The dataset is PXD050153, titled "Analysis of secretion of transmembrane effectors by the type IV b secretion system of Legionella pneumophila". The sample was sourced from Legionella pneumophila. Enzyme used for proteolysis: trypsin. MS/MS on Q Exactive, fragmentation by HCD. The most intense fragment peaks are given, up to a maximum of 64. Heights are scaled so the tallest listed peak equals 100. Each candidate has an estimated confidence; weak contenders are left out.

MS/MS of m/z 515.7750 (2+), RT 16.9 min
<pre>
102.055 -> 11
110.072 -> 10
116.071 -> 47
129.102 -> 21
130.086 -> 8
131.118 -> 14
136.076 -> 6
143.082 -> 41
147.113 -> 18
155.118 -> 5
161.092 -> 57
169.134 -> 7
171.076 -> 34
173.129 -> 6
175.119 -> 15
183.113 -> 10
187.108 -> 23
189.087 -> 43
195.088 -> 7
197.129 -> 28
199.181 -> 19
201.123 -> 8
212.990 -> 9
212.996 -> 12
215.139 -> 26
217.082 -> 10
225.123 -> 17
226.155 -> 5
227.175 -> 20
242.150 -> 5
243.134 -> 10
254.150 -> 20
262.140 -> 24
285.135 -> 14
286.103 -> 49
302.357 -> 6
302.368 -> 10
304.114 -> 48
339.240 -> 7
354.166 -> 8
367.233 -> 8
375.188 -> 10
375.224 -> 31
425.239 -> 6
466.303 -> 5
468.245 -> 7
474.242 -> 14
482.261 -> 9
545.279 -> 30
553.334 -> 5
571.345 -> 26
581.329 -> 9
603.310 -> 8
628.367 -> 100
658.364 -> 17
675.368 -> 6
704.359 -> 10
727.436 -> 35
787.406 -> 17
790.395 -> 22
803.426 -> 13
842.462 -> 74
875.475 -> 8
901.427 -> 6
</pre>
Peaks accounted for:
| m/z | ion |
|---|---|
| 147.113 | y1+ +K |
| 262.140 | y2+ +D |
| 375.224 | y3+ +I |
| 571.345 | y5+ +PV |
| 628.367 | y6+ +G |
| 727.436 | y7+ +V |
| 842.462 | y8+ +D |
| 189.087 | b2+ +ST |
| 304.114 | b3+ +D |
| 129.102 | y1-H2O+ |
| 130.086 | y1-NH3+ |
| 553.334 | y5-H2O+ |
| 171.076 | b2-H2O+ |
| 286.103 | b3-H2O+ |
| 161.092 | a2+ |
| 169.134 | internal PV-CO |
| 197.129 | internal PV |
| 217.082 | internal TD |
| 254.150 | internal VGP |
| 367.233 | internal GPVI |
| 425.239 | internal PVID |
Ranked matches:
1) STDVGPVIDK, probability 99%
Modifications: none | Elemental formula: C44H75N11O17 | Theoretical neutral mass: 1029.5342 Da | Intensity explained: 54% | Bonds covered: 7 of 9 | Measured neutral mass: 1029.535 Da | Order taken from the database: S1-T2, P6-V7